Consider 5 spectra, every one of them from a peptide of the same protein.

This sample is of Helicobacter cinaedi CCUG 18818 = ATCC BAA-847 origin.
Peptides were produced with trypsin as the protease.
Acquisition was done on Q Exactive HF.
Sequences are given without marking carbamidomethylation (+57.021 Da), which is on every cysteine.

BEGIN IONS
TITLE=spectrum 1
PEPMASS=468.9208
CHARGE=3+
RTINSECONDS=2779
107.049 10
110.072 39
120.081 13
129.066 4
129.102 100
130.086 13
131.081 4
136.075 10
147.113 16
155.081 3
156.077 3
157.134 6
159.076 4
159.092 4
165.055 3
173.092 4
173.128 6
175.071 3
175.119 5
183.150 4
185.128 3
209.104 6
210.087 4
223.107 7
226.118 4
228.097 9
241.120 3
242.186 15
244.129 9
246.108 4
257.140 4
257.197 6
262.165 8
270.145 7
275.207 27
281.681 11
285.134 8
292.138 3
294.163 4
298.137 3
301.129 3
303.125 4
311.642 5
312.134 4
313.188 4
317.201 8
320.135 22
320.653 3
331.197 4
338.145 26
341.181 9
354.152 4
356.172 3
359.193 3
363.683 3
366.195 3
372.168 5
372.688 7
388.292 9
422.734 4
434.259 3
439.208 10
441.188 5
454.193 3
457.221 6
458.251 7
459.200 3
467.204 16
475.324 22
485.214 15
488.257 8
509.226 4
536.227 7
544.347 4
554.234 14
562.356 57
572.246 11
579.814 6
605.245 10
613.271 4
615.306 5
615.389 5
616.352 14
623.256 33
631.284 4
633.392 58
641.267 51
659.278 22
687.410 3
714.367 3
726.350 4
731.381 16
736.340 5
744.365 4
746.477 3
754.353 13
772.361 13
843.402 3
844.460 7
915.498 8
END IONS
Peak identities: 110.072: immonium H, 120.081: immonium F, 129.102: y1-H2O, 130.086: y1-NH3, 131.081: AS-CO internal, 147.113: y1, 157.134: LA-CO internal, 159.076: AS internal, 173.092: a2, 175.071: SS internal, 185.128: LA internal, 209.104: AH internal, 228.097: ASS-H2O internal, 242.186: LK internal, 246.108: ASS internal, 257.140: HF-CO internal, 257.197: y2-H2O, 275.207: y2, 281.681: y5++, 285.134: HF internal, 317.201: y6++, 320.135: b3-H2O, 338.145: b3, 356.172: AHF internal, 359.193: SSLA internal, 372.168: HFS internal, 388.292: y3, 457.221: a4, 459.200: HFSS internal, 467.204: b4-H2O, 475.324: y4, 485.214: b4, 544.347: y5-H2O, 554.234: b5-H2O, 562.356: y5, 572.246: b5, 631.284: a6, 633.392: y6, 641.267: b6-H2O, 659.278: b6, 744.365: a7, 746.477: y7, 754.353: b7-H2O, 772.361: b7, 843.402: b8
Interpretation: EAHFSSLASSLKK
Posterior probability: 99%

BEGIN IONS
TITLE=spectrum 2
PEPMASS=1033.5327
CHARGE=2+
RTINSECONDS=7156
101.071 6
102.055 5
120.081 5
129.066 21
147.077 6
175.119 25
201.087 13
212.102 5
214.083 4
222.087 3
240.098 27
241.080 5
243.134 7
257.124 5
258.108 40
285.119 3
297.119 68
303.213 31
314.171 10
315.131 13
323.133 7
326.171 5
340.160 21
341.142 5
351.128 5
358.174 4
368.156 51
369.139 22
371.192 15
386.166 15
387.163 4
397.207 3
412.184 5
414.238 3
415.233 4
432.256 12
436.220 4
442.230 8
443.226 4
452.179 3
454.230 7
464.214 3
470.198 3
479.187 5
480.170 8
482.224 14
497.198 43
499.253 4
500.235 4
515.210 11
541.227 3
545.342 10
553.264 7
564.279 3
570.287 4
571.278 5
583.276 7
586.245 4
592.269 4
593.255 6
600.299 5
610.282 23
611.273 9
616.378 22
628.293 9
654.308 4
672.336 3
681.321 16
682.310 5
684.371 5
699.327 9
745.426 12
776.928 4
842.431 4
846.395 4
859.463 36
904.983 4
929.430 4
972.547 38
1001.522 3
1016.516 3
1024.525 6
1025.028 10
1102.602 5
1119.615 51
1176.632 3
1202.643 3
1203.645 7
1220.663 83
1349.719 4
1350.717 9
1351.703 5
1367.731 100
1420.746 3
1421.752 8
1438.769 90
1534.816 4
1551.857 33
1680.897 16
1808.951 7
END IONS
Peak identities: 101.071: immonium Q, 102.055: a1, 120.081: immonium F, 129.066: GA internal, 175.119: y1, 201.087: AE internal, 240.098: b2-H2O, 241.080: b2-NH3, 243.134: EL internal, 257.124: QGA internal, 258.108: b2, 297.119: b3-H2O, 303.213: y2, 314.171: AEL internal, 315.131: b3, 358.174: a4, 368.156: b4-H2O, 369.139: b4-NH3, 371.192: GAEL internal, 386.166: b4, 415.233: y3-NH3, 432.256: y3, 497.198: b5-H2O, 515.210: b5, 545.342: y4, 600.299: a6, 610.282: b6-H2O, 616.378: y5, 628.293: b6, 681.321: b7-H2O, 682.310: b7-NH3, 684.371: y11++, 699.327: b7, 745.426: y6, 842.431: y7-NH3, 846.395: b8, 859.463: y7, 904.983: y16++, 929.430: b9-H2O, 972.547: y8, 1024.525: p-H2O++, 1025.028: p-H2O++ 13C, 1119.615: y9, 1202.643: y10-H2O, 1203.645: y10-NH3, 1220.663: y10, 1349.719: y11-H2O, 1367.731: y11, 1420.746: y12-H2O, 1421.752: y12-NH3, 1438.769: y12, 1534.816: y13-NH3, 1551.857: y13, 1680.897: y14, 1808.951: y16
Interpretation: EQGAELAFTFLNEALEKR
Posterior probability: 99%

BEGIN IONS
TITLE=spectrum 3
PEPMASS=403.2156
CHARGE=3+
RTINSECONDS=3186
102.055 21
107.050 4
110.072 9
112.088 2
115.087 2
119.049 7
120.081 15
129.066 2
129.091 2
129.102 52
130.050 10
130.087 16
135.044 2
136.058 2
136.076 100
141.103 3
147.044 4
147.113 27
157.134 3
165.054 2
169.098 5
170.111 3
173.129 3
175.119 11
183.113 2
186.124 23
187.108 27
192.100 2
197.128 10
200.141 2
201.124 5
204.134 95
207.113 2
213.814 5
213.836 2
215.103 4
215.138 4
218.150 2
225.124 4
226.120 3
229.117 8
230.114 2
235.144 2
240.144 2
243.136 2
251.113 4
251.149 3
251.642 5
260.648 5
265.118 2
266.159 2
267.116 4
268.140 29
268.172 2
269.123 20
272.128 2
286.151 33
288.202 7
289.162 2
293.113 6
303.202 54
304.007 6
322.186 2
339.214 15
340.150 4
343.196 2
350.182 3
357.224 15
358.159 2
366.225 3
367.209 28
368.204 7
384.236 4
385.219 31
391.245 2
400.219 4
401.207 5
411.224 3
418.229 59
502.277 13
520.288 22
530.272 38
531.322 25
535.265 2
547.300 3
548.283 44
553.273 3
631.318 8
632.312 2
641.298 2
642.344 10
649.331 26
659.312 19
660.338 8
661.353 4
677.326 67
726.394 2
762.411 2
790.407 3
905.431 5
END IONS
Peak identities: 102.055: a1, 112.088: immonium R-NH3, 129.102: y1-H2O, 130.087: y1-NH3, 136.076: immonium Y, 147.113: y1, 186.124: y2-H2O, 187.108: y2-NH3, 201.124: LD-CO internal, 204.134: y2, 215.103: DV internal, 229.117: LD internal, 265.118: YE-CO internal, 266.159: y5++, 268.140: b2-H2O, 269.123: b2-NH3, 286.151: b2, 293.113: YE internal, 303.202: y3, 340.150: ELD-H2O internal, 357.224: a3, 358.159: ELD internal, 367.209: b3-H2O, 385.219: b3, 400.219: y4-H2O, 401.207: y4-NH3, 418.229: y4, 520.288: a4, 530.272: b4-H2O, 548.283: b4, 642.344: y6-H2O, 649.331: a5, 659.312: b5-H2O, 677.326: b5, 762.411: a6, 790.407: b6, 905.431: b7
Interpretation: ERVYELDVGK
Posterior probability: 99%

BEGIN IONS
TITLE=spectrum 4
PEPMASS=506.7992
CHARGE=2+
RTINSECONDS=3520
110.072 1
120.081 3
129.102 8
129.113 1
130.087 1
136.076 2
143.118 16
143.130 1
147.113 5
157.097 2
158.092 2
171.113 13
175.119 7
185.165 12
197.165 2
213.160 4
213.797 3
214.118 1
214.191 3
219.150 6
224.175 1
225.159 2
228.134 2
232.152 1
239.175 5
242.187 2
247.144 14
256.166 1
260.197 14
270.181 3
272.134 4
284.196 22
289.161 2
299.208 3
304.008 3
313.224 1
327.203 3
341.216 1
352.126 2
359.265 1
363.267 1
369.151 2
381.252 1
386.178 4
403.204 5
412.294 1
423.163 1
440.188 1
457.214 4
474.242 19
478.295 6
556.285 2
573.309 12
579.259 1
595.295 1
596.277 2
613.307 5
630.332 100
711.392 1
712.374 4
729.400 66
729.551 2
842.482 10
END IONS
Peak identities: 129.102: VG-CO internal, 129.113: immonium R, 143.118: a2, 157.097: VG internal, 158.092: y1-NH3, 171.113: b2, 175.119: y1, 185.165: IV-CO internal, 213.160: IV internal, 228.134: GVA internal, 256.166: VGV internal, 270.181: IVG internal, 272.134: y2-NH3, 284.196: b3, 289.161: y2, 327.203: VGVA internal, 386.178: y3-NH3, 403.204: y3, 457.214: y4-NH3, 474.242: y4, 556.285: y5-NH3, 573.309: y5, 613.307: y6-NH3, 630.332: y6, 712.374: y7-NH3, 729.400: y7, 842.482: y8
Interpretation: GLIVGVANNR
Posterior probability: 99%

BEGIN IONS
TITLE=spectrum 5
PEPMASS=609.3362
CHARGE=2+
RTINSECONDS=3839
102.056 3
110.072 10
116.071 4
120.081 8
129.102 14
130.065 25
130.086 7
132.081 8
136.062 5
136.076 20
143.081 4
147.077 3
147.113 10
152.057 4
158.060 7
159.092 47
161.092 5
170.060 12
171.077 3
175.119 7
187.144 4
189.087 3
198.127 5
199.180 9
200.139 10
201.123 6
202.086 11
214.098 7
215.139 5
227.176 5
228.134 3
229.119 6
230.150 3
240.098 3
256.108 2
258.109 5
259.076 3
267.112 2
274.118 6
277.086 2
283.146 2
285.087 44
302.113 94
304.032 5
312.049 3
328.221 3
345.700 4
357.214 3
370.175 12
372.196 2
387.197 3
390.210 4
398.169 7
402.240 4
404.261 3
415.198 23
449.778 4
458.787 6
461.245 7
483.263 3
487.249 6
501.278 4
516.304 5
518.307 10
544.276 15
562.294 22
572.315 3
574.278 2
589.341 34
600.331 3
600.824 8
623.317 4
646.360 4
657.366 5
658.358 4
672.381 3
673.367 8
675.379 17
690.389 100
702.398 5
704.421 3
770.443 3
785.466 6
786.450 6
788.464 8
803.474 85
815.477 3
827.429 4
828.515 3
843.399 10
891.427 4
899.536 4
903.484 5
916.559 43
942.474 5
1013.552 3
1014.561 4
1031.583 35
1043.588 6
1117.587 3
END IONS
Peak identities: 129.102: y1-H2O, 130.086: y1-NH3, 147.113: y1, 159.092: immonium W, 187.144: LT-CO internal, 199.180: IL-CO internal, 201.123: DI-CO internal, 215.139: LT internal, 227.176: IL internal, 229.119: DI internal, 274.118: a2, 302.113: b2, 328.221: ILT internal, 345.700: y6++, 372.196: NTR internal, 402.240: y7++, 404.261: y3, 415.198: b3, 449.778: y8-H2O++, 458.787: y8++, 501.278: y4-NH3, 518.307: y4, 572.315: y5-NH3, 589.341: y5, 600.331: p-H2O++, 600.824: p-NH3++, 672.381: y6-H2O, 673.367: y6-NH3, 690.389: y6, 785.466: y7-H2O, 786.450: y7-NH3, 803.474: y7, 899.536: y8-NH3, 916.559: y8, 1014.561: y9-NH3, 1031.583: y9
Interpretation: WDILTANTRK
Posterior probability: 99%

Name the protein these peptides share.
Enoyl-[acyl-carrier-protein] reductase [NADH] (HCBAA847_2187, A0AAI8QHU7).

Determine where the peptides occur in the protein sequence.
GLIVGVANNR (8-17), EQGAELAFTFLNEALEKR (29-46), ERVYELDVGK (58-67), EAHFSSLASSLKK (68-80), WDILTANTRK (269-278).

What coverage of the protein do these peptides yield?
The covered part amounts to 61 of 278 residues (22%).